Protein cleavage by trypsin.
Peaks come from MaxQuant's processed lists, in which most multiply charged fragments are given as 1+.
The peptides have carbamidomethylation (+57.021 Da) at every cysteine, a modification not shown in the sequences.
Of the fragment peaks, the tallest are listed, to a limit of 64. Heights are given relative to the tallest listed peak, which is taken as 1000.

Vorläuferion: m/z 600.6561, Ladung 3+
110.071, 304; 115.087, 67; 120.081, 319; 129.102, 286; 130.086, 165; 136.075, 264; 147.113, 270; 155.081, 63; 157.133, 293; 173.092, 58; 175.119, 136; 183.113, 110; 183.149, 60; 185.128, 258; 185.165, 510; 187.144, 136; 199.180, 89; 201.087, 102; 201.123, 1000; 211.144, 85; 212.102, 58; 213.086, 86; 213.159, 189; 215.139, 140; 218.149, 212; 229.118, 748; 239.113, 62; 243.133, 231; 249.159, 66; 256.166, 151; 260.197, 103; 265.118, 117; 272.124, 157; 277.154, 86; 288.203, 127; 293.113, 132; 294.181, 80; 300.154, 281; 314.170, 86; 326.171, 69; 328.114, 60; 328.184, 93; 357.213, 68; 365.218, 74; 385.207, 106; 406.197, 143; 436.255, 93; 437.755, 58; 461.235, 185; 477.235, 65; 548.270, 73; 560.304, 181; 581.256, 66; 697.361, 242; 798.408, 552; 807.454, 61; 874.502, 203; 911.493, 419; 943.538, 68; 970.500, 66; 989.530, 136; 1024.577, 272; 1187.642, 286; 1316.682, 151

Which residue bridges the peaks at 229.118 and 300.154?
Observed 71.036, residue mass 71.037, matched to alanine (A).

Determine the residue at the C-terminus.
It is lysine (K).

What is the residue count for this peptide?
A total of 16 residues.

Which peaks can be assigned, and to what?
y1 (147.113), y2 (218.149), y4 (461.235), y5 (560.304), y6 (697.361), y7 (798.408), y8 (911.493), y9 (1024.577), y10 (1187.642), y11 (1316.682), b2 (229.118), b3 (300.154), y1-H2O (129.102), y1-NH3 (130.086), a2 (201.123), int(AI-CO) (157.133), int(EA-CO) (173.092), int(AI) (185.128), int(IT-CO) (187.144), int(EA) (201.087), int(IT) (215.139), int(TH) (239.113), int(IE) (243.133), int(YL-CO) (249.159), int(AAI) (256.166), int(EY-CO) (265.118), int(EAA) (272.124), int(YL) (277.154), int(EY) (293.113), int(AIE) (314.170), int(EAAI) (385.207), int(IEY) (406.197), int(AIEY) (477.235), imm. H (110.071), imm. Y (136.075)

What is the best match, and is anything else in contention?
1. VEAAIEYLITHVNEAK: confident

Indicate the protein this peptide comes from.
Probable glutamine--tRNA ligase (LOC118263584, A0A9R0F5V4, Spodoptera frugiperda), residues 86 to 101; the same sequence is also encoded elsewhere (other genes: 1).